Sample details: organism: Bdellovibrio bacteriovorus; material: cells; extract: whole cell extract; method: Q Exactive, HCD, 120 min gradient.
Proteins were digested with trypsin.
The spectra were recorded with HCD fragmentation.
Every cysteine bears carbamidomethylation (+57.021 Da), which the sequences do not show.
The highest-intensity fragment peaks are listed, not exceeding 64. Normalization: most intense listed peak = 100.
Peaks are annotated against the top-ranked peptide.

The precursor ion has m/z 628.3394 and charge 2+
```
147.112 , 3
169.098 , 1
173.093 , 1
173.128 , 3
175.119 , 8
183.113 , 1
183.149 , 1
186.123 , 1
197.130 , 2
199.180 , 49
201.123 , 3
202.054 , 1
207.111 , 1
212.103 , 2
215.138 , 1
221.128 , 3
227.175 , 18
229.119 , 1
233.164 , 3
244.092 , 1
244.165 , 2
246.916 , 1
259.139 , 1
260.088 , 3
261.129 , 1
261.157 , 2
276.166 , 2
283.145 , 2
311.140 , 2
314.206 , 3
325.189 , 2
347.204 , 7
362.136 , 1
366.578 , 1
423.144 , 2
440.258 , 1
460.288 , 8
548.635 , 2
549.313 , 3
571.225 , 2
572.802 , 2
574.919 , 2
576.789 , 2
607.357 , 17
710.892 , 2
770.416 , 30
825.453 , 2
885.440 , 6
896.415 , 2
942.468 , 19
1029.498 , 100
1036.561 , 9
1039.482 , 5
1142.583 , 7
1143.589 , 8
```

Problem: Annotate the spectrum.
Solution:
- 175.119: y1
- 276.166: y2
- 347.204: y3
- 460.288: y4
- 607.357: y5
- 770.416: y6
- 885.440: y7
- 942.468: y8
- 1029.498: y9
- 1142.583: y10
- 227.175: b2
- 314.206: b3
- 259.139: y2-NH3
- 199.180: a2
- 173.093: internal AT
- 173.128: internal LS-CO
- 183.113: internal LS-H2O
- 201.123: internal LS
- 233.164: internal FI-CO
- 260.088: internal SGD
- 261.157: internal FI
- 283.145: internal YF-CO
- 311.140: internal YF
- 1143.589: y10 M+1

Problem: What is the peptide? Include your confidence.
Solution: LLSGDYFIATR - 99%

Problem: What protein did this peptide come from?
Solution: Penicillin-binding protein 1B (mrcB, Q6MI27, Bdellovibrio bacteriovorus), residues 109 to 119.